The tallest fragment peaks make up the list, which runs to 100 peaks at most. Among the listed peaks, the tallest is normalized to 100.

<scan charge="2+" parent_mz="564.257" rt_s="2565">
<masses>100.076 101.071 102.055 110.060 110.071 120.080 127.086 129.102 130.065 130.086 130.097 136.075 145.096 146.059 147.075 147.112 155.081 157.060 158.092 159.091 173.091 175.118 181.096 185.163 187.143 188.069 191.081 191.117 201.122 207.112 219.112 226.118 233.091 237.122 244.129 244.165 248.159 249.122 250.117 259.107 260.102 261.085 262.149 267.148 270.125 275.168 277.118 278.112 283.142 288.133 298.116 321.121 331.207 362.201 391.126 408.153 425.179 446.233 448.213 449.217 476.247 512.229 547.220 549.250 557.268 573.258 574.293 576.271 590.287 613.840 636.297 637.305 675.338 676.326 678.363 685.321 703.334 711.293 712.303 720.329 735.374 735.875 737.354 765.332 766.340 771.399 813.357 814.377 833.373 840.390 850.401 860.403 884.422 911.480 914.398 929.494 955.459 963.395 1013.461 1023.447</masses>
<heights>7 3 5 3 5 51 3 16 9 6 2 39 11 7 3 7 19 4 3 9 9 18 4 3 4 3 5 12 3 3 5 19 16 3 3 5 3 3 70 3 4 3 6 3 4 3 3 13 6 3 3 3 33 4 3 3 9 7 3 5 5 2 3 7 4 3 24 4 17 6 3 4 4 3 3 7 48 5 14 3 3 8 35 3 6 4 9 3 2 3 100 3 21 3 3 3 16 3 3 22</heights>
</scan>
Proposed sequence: NYFEQDGVR
Reliability: 0.99
Formula: C49H70N14O17; Calculated monoisotopic mass: 1126.5043 Da; Matched intensity: 48%; Backbone bonds with an ion: 7 of 8; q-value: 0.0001; Order not fixed by the main ion series: G7-V8
Ions assigned: Imm-Q at 101.071 | Imm-E at 102.055 | Imm-F at 120.080 | Imm-Y at 136.075 | y(1)-NH3 at 158.092 | y(1) at 175.118 | int. FE-CO at 249.122 | a(2) at 250.117 | int. FE-H2O at 259.107 | b(2)-H2O at 260.102 | b(2)-NH3 at 261.085 | int. FE at 277.118 | b(2) at 278.112 | y(3) at 331.207 | b(3)-NH3 at 408.153 | b(3) at 425.179 | y(4) at 446.233 | y(5)-NH3 at 557.268 | y(5) at 574.293 | y(6)-H2O at 685.321 | y(6) at 703.334 | y(7)-NH3 at 833.373 | y(7) at 850.401 | y(8) at 1013.461

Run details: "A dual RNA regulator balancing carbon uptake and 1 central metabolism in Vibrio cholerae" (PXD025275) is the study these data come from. Sample: Vibrio cholerae O1 biovar El Tor str. N16961. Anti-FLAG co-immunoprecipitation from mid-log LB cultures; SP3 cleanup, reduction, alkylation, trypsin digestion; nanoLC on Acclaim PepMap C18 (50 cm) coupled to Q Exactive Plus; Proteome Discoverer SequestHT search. Sample details: material: cell lysate immunoprecipitate; genotype: wild type with SPA-tagged vcdP over-expression plasmid; treatment: anti-FLAG pull-down; medium: LB; time: mid-log phase. The peptides result from digestion with trypsin. Fragmentation: HCD; instrument: Q Exactive Plus.